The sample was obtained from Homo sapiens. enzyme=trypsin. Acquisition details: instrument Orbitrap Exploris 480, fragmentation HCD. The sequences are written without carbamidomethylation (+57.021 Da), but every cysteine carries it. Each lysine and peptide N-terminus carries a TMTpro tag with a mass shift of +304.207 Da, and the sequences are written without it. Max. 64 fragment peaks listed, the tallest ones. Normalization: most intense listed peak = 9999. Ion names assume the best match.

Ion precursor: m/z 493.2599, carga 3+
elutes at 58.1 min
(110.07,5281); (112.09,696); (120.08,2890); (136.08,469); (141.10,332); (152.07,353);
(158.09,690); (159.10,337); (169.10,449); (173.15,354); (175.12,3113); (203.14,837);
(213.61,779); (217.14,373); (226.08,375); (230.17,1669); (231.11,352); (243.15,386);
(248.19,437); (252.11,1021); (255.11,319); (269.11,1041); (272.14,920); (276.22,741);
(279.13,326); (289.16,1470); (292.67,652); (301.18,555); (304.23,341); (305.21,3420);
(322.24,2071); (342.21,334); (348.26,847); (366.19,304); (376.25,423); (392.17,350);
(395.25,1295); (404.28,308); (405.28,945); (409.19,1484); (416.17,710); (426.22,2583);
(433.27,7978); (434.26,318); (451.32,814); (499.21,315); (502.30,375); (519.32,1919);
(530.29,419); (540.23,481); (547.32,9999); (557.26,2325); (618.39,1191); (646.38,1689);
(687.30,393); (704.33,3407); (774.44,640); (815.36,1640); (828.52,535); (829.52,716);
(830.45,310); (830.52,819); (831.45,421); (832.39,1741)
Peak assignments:
175.12,y1 +R
289.16,y2 +N
426.22,y3 +H
213.61,y3²⁺
557.26,y4 +M
279.13,y4²⁺
704.33,y5 +F
832.39,y6 +Q
433.27,b1 +Q
547.32,b2 +N
646.38,b3 +V
774.44,b4 +Q
158.09,y1-NH3
272.14,y2-NH3
409.19,y3-NH3
540.23,y4-NH3
687.30,y5-NH3
815.36,y6-NH3
530.29,b2-NH3
405.28,a1
519.32,a2
618.39,a3
252.11,int HN
269.11,int MH
416.17,int FMH
110.07,immonium H
112.09,immonium R-NH3
120.08,immonium F
305.21,whole tag
Assignment: QNVQFMHNR (99%)
Modifications: only the fixed ones | Monoisotopic mass: 1476.7581 Da | Backbone bonds with an ion: 8 of 8 | From protein: Ubiquitin carboxyl-terminal hydrolase 9X (USP9X, Q93008) | Precursor neutral mass: 1476.758 Da | Order not fixed by the main ion series: none